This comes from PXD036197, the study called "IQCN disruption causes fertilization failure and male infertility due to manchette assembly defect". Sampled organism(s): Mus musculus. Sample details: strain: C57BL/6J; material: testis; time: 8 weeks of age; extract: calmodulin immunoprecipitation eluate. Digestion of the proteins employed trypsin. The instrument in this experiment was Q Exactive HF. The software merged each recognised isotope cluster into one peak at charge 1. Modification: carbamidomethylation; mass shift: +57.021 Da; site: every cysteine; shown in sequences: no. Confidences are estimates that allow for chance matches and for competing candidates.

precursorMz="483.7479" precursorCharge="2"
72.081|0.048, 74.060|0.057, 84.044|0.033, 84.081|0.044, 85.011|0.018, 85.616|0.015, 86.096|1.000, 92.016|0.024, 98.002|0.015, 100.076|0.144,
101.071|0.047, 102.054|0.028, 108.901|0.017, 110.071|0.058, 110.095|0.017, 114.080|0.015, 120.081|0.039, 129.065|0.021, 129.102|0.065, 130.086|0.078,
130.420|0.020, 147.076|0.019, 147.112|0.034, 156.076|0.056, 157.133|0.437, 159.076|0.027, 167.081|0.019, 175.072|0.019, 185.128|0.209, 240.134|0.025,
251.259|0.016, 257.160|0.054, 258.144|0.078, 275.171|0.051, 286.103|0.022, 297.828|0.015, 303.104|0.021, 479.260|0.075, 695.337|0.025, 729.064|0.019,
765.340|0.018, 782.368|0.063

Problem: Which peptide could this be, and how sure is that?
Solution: LASSEGFQK
Certainty: near certain

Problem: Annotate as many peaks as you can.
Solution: 86.096: L/I immonium | 157.133: a2 | 185.128: b2 | 258.144: y2-NH3 | 130.086: y1-NH3 | 479.260: y4 | 129.102: y1-H2O | 782.368: y7 | 257.160: y2-H2O | 275.171: y2 | 101.071: Q immonium | 84.081: K-NH3 immonium | 120.081: F immonium | 147.112: y1 | 84.044: E-H2O immonium | 102.054: E immonium | 159.076: int(AS) | 695.337: y6 | 240.134: y4^2 | 147.076: int(SS-CO) | 175.072: int(SS) | 765.340: y7-NH3